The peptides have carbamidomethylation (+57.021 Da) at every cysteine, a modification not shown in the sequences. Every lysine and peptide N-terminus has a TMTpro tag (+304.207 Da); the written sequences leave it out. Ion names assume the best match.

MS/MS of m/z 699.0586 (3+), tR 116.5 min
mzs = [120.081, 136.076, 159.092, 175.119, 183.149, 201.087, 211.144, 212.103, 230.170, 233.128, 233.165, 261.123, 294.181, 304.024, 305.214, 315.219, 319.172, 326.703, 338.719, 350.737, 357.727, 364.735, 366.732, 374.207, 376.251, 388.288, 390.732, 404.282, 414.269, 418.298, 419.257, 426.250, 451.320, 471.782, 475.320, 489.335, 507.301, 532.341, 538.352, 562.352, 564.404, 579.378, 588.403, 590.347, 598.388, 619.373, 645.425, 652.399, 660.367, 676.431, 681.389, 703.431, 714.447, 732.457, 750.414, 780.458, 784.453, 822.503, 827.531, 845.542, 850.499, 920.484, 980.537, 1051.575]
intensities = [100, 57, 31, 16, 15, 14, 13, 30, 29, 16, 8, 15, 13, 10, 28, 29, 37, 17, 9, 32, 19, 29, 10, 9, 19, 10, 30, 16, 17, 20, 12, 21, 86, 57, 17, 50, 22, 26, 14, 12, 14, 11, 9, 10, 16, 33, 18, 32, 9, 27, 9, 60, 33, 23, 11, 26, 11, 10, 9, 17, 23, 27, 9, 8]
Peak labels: y1 at 451.320, y2 at 598.388, y4 at 784.453, b1 at 376.251, b2 at 489.335, b3 at 652.399, b4 at 780.458, b6 at 980.537, b7 at 1051.575, imm F at 120.081, imm Y at 136.076, intact tag at 305.214
Suggested sequence: ALYQAEAFIADFK
P(correct): 90%
Theoretical neutral mass: 2094.1647 Da | Intensity explained: 30% | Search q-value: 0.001 | Protein match: Serine protease inhibitor A3L (Serpina3l, P05544) | Neutral mass: 2094.154 Da | Order not shown by the fragments: A5-E6, F8-I9, A10-D11

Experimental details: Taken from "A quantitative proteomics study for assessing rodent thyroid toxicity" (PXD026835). Derived from Rattus norvegicus. Experimental condition: strain: Wistar (RjHan:WI), male; material: liver; fraction: 1. Digestion was done with trypsin. The mass spectrometer used was Q Exactive HF, with HCD as the fragmentation method.